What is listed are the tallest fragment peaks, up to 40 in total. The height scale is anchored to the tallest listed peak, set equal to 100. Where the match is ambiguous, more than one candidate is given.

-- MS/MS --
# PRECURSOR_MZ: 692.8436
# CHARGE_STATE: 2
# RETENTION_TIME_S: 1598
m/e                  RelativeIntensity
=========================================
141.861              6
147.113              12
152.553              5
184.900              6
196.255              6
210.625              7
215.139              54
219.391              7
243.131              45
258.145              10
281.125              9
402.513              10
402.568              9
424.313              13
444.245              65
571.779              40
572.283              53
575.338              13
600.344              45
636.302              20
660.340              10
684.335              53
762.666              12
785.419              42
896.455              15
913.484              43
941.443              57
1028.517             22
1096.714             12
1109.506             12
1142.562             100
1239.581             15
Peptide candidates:
- LENDQNARPAEK (confidence 0.99)
Mods: none
Monoisotopic mass: 1383.6743 Da
Precursor error: -1.2 ppm
Explained intensity: 82%
Cleavages seen: 8 of 11
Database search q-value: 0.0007
Observed mass: 1383.673 Da
Order not shown by the fragments: N6-A7, P9-E11
Assigned peaks:
- 147.11: y1
- 215.14: a2
- 243.13: b2
- 258.15: y2-H2O
- 444.25: y4
- 571.78: y10^2
- 572.28: y10^2 iso1
- 600.34: y5
- 636.30: y11^2
- 684.34: precursor-NH3^2
- 785.42: y7
- 896.46: y8-NH3
- 913.48: y8
- 941.44: b8
- 1028.52: y9
- 1142.56: y10

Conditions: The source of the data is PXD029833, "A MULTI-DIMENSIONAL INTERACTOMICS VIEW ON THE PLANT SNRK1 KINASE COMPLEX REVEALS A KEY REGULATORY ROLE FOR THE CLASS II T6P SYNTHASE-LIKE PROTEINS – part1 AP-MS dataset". The analysed material came from Arabidopsis thaliana. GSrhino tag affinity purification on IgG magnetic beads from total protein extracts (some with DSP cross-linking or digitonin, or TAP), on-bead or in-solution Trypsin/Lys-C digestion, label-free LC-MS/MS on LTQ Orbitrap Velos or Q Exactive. Protein digestion was performed with trypsin.